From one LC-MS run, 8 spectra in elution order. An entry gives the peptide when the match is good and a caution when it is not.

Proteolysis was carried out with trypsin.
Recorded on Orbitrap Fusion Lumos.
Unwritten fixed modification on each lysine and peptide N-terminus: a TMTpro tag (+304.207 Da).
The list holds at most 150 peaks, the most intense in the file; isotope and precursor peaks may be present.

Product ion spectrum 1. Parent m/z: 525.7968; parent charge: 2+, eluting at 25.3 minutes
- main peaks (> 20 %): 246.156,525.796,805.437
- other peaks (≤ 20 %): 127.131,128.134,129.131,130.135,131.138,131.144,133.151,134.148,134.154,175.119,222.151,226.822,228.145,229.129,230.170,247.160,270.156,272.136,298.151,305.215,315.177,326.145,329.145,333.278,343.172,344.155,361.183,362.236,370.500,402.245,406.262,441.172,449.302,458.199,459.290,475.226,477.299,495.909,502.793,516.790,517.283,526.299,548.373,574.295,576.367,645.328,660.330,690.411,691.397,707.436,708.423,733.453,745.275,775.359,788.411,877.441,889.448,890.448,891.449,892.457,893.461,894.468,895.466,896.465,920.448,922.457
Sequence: TAVNN(deam)AR
Estimated confidence: 0.99
Modifications: deamidation on N5 | Molecular formula: C37[13C]7H76N12[15N]2O15 | Bond coverage: 6 of 6 | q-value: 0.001
Fragment matches:
127.13: reporter ion
128.13: reporter ion
129.13: reporter ion
130.14: reporter ion
131.14: reporter ion
131.14: reporter ion
133.15: reporter ion
134.15: reporter ion
134.15: reporter ion
175.12: y1
228.15: y2-18
229.13: y2-17
246.16: y2
247.16: y2+i
305.22: cleaved tag
329.15: int(VNN(deam))
343.17: y3-18
344.16: y3-17
361.18: y3
406.26: b1
449.30: a2
458.20: y4-17
459.29: b2-18
475.23: y4
477.30: b2
516.79: parent-18^2
517.28: parent-17^2
525.80: parent^2
526.30: parent^2+i
548.37: a3
574.30: y5
576.37: b3
645.33: y6
690.41: b4
788.41: b5-17
805.44: b5

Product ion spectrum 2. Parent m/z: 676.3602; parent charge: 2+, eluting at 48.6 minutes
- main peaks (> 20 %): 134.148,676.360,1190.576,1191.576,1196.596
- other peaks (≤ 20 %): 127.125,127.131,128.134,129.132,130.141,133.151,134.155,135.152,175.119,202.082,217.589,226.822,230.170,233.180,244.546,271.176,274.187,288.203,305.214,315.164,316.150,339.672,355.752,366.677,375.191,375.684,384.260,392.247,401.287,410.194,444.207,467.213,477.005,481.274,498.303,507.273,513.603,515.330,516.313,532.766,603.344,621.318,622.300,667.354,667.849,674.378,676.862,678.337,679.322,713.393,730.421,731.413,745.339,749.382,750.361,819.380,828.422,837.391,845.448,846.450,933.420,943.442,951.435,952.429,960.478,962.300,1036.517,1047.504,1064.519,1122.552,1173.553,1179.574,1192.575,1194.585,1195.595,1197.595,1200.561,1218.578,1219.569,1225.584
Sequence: SDN(deam)GASNLLR
Estimated confidence: 0.90
Modifications: deamidation on N3 | Molecular formula: C49[13C]7H95N15[15N]2O21 | Bond coverage: 9 of 9
Fragment matches:
127.13: reporter ion
127.13: reporter ion
128.13: reporter ion
129.13: reporter ion
130.14: reporter ion
133.15: reporter ion
134.15: reporter ion
134.16: reporter ion
135.15: reporter ion
175.12: y1
202.08: int(SN)
271.18: y2-17
288.20: y2
305.21: cleaved tag
315.16: int(SNL)
384.26: y3-17
392.25: b1
401.29: y3
498.30: y4-17
507.27: b2
515.33: y4
622.30: b3
667.35: parent-18^2
667.85: parent-18^2+i
676.36: parent^2
676.86: parent^2+i
679.32: b4
713.39: y7-17
730.42: y7
750.36: b5
819.38: b6-18
828.42: y8-17
837.39: b6
845.45: y8
846.45: y8+i
933.42: b7-18
943.44: y9-17
951.44: b7
960.48: y9
1036.52: a8
1064.52: b8

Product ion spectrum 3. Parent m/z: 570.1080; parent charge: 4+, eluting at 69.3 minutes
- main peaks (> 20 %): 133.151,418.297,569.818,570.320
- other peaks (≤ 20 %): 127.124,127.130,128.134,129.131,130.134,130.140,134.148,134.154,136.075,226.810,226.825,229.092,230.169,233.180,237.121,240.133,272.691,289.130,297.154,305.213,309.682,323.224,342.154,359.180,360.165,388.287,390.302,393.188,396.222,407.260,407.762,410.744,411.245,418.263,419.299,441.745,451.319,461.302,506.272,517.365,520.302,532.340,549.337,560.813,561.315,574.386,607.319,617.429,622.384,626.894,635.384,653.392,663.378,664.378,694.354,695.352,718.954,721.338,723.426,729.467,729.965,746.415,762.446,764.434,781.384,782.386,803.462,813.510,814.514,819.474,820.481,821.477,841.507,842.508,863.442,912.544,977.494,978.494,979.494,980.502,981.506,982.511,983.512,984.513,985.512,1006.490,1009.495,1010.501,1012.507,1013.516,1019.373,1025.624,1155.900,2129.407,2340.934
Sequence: IVGD(-h2o)GIAIKPTGNK
Estimated confidence: 0.90
Modifications: dehydration on D4 | Molecular formula: C85[13C]21H180N20[15N]6O27 | Bond coverage: 10 of 13 | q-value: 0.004
Fragment matches:
127.12: reporter ion
127.13: reporter ion
128.13: reporter ion
129.13: reporter ion
130.13: reporter ion
130.14: reporter ion
133.15: reporter ion
134.15: reporter ion
134.15: reporter ion
305.21: cleaved tag
390.30: a1
410.74: y5^2
411.25: y5^2+i
418.26: y6^3
418.30: b1
419.30: b1+i
451.32: y1
517.37: b2
574.39: b3
617.43: int(AIK)
622.38: y3
626.89: y6^2
653.39: b4-18
718.95: y8^2
723.43: y4
729.47: b9^2
729.97: b9^2+i
803.46: y5-17
813.51: a6
814.51: a6+i
820.48: y5
821.48: y5+i
841.51: b6
842.51: b6+i
912.54: b7
1025.62: b8

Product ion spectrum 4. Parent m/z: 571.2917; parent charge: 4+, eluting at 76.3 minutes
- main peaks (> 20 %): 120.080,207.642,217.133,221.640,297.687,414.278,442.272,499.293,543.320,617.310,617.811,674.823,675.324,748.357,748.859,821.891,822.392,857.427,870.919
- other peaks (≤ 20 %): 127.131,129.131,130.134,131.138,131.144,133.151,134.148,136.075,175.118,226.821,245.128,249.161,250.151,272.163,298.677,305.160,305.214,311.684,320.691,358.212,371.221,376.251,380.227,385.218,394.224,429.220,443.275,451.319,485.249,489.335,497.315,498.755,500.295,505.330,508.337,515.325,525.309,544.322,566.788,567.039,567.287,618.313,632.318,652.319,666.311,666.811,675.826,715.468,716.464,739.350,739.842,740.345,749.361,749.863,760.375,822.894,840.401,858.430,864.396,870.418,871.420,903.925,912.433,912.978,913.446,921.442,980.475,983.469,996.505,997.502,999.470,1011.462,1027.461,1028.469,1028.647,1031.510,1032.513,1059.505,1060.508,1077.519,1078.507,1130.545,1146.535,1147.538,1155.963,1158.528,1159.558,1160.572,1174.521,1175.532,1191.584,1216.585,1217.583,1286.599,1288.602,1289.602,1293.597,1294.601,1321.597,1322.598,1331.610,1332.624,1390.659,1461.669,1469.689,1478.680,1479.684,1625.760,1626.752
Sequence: HTPFFN(deam)GYRPQFYFR
Estimated confidence: 0.99
Modifications: deamidation on N6 | Molecular formula: C105[13C]7H149N25[15N]2O25 | Bond coverage: 11 of 14 | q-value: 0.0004
Fragment matches:
120.08: F immonium
127.13: reporter ion
129.13: reporter ion
130.13: reporter ion
131.14: reporter ion
131.14: reporter ion
133.15: reporter ion
134.15: reporter ion
136.08: Y immonium
175.12: y1
217.13: int(PF-28)
221.64: b1^2
245.13: int(PF)
272.16: b2^2
305.16: y2-17
305.21: cleaved tag
311.68: b3-18^2
320.69: b3^2
385.22: b4-18^2
394.22: b4^2
414.28: a1
429.22: y6^2
442.27: b1
443.28: b1+i
485.25: y3
498.76: y7-17^2
515.33: a2
525.31: b2-18
543.32: b2
544.32: b2+i
566.79: parent-18^4
567.04: parent-17^4
567.29: parent-17^4+i
617.31: y9^2
617.81: y9^2+i
618.31: y9^2+2i
632.32: y4
666.31: y10-17^2
666.81: y10-17^2+i
674.82: y10^2
675.32: y10^2+i
675.83: y10^2+2i
739.84: y11-17^2
740.35: y11-17^2+i
748.36: y11^2
748.86: y11^2+i
749.36: y11^2+2i
749.86: y11^2+3i
760.38: y5
821.89: y12^2
822.39: y12^2+i
822.89: y12^2+2i
840.40: y6-17
857.43: y6
858.43: y6+i
870.42: y13^2
870.92: y13^2+i
871.42: y13^2+2i
912.43: y14-17^2
996.51: y7-17
997.50: y7-17+i
1159.56: y8-17
1160.57: y8-17+i
1216.59: y9-17
1217.58: y9-17+i
1331.61: y10-17
1332.62: y10-17+i
1478.68: y11-17
1479.68: y11-17+i
1625.76: y12-17
1626.75: y12-17+i

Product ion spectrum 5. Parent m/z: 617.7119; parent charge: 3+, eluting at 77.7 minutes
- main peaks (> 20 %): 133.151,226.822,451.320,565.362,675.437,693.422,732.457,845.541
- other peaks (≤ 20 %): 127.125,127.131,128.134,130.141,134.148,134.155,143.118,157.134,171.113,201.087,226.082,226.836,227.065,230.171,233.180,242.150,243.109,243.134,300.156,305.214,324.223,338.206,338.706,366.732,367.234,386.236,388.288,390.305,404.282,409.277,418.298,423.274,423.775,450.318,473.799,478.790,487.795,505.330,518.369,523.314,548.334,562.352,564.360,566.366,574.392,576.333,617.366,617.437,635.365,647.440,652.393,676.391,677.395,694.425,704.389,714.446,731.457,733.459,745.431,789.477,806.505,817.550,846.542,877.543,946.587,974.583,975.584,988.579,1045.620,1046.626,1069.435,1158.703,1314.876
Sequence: ISGIGIEALQNK
Estimated confidence: 0.99
Modifications: only the fixed ones | Molecular formula: C70[13C]14H145N17[15N]4O24 | Bond coverage: 11 of 11 | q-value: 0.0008 | Termini: one end was not made by the enzyme
Fragment matches:
127.13: reporter ion
127.13: reporter ion
128.13: reporter ion
130.14: reporter ion
133.15: reporter ion
134.15: reporter ion
134.16: reporter ion
143.12: int(GI-28)
171.11: int(GI)
201.09: int(EA)
242.15: int(LQ)
243.11: int(QN)
243.13: int(IE)
300.16: int(GIE)
305.21: cleaved tag
390.31: a1
418.30: b1
451.32: y1
505.33: b2
548.33: y2-17
562.35: b3
565.36: y2
566.37: y2+i
647.44: a4
675.44: b4
676.39: y3-17
677.40: y3-17+i
693.42: y3
694.43: y3+i
714.45: b5-18
732.46: b5
733.46: b5+i
789.48: y4-17
806.51: y4
817.55: a6
845.54: b6
846.54: b6+i
877.54: y5
946.59: a7
974.58: b7
975.58: b7+i
988.58: y6-18
1045.62: b8
1046.63: b8+i
1158.70: b9

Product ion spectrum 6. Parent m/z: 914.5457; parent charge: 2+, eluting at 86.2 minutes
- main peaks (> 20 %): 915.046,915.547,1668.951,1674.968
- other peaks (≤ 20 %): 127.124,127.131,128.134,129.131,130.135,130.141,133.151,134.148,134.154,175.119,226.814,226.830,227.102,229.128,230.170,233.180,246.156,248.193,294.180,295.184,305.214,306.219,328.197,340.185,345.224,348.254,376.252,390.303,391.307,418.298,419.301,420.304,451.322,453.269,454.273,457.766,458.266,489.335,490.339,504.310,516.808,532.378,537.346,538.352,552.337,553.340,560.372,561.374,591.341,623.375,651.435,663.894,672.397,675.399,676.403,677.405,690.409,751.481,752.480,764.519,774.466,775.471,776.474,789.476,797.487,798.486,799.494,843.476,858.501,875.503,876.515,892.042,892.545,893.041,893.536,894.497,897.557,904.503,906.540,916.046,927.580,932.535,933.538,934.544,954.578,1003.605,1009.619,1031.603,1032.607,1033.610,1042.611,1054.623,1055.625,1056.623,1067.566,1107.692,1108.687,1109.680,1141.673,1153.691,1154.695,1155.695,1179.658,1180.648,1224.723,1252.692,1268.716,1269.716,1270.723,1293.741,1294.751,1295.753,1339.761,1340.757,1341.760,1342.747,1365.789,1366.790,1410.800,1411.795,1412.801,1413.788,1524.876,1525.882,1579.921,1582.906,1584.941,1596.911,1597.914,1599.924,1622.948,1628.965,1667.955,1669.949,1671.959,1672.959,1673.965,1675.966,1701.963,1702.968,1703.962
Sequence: LAADVTGVPT(fo)LLVAR
Estimated confidence: 0.85
Modifications: formylation on T10 | Molecular formula: C76[13C]7H143N19[15N]2O24 | Bond coverage: 10 of 14 | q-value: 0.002
Fragment matches:
127.12: reporter ion
127.13: reporter ion
128.13: reporter ion
129.13: reporter ion
130.14: reporter ion
130.14: reporter ion
133.15: reporter ion
134.15: reporter ion
134.15: reporter ion
175.12: y1
229.13: y2-17
246.16: y2
305.21: cleaved tag
306.22: cleaved tag+i
328.20: y3-17
345.22: y3
390.30: a1
391.31: a1+i
418.30: b1
419.30: b1+i
420.30: b1+2i
489.34: b2
490.34: b2+i
532.38: a3
560.37: b3
561.37: b3+i
675.40: b4
676.40: b4+i
677.41: b4+2i
774.47: b5
775.47: b5+i
776.47: b5+2i
797.49: y7
932.54: b7
1003.61: a8
1031.60: b8
1054.62: y10
1153.69: y11
1268.72: y12
1339.76: y13
1410.80: y14

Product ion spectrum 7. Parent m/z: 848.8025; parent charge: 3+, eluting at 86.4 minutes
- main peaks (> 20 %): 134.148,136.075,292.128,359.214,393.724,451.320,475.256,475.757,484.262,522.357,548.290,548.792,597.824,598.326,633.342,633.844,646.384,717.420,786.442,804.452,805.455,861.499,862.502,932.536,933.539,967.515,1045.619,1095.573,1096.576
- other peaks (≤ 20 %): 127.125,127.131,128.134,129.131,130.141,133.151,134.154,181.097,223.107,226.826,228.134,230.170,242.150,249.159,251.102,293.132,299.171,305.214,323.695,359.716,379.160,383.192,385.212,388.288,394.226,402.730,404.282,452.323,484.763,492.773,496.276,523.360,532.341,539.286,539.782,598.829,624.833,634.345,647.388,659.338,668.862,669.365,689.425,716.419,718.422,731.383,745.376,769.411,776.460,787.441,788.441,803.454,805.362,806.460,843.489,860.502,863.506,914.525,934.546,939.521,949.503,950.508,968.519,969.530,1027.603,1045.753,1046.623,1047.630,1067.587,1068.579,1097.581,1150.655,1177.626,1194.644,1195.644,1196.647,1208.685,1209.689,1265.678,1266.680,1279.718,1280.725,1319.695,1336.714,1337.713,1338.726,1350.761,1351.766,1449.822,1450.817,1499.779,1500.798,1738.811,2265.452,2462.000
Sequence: VQNASYQVAAYLAD(-h2o)EIAK
Estimated confidence: 0.60
Runners-up: VQNASYQVAAYLADE(-h2o)IAK (0.30)
The fragments leave the site open.
Fragment matches (first sequence):
127.13: reporter ion
127.13: reporter ion
128.13: reporter ion
129.13: reporter ion
130.14: reporter ion
133.15: reporter ion
134.15: reporter ion
134.15: reporter ion
136.08: Y immonium
223.11: int(SY-28)
228.13: int(QV)
242.15: int(VAA)
251.10: int(SY)
292.13: int(YQ)
293.13: int(YQ)+i
299.17: int(QVA)
305.21: cleaved tag
379.16: int(SYQ)
404.28: b1
451.32: y1
452.32: y1+i
522.36: y2
523.36: y2+i
532.34: b2
646.38: b3
647.39: b3+i
689.43: a4
717.42: b4
718.42: b4+i
776.46: a5
786.44: b5-18
787.44: b5-18+i
788.44: b5-18+2i
804.45: b5
805.46: b5+i
806.46: b5+2i
843.49: y5-18
861.50: y5
862.50: y5+i
863.51: y5+2i
914.53: y6-18
932.54: y6
933.54: y6+i
934.55: y6+2i
939.52: a6
949.50: b6-18
950.51: b6-18+i
967.52: b6
968.52: b6+i
969.53: b6+2i
1027.60: y7-18
1045.62: y7
1046.62: y7+i
1047.63: y7+2i
1095.57: b7
1096.58: b7+i
1097.58: b7+2i
1177.63: b8-17
1194.64: b8
1195.64: b8+i
1196.65: b8+2i
1208.69: y8
1209.69: y8+i
1265.68: b9
1266.68: b9+i
1279.72: y9
1280.73: y9+i
1319.70: b10-17
1336.71: b10
1337.71: b10+i
1338.73: b10+2i
1350.76: y10
1351.77: y10+i
1449.82: y11
1450.82: y11+i
1499.78: b11

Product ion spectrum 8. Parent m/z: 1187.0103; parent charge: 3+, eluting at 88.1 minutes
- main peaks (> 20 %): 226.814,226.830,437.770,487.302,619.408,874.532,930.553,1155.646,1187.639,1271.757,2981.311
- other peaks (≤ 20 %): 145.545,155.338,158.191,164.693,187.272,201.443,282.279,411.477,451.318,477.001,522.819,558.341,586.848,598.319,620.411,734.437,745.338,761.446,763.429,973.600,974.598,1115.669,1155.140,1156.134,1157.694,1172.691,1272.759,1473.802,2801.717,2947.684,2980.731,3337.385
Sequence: AVSAQLVAAGVPAQTVTSIGM(ox)GALNPVDPAK as its M+1 isotope
Estimated confidence: 0.55
Runners-up: AVSAQLVAAGVP(ox)AQTVTSIGMGALNPVDPAK as its M+1 isotope (0.30)
The fragments leave the site open.
Fragment matches (first sequence):
451.32: y1
598.32: int(PAQTVT)
619.41: y3
620.41: y3+i
734.44: y4
761.45: b5
874.53: b6
930.55: y6
973.60: b7
974.60: b7+i
1115.67: b9
1157.69: y8
1172.69: b10
1271.76: b11
1272.76: b11+i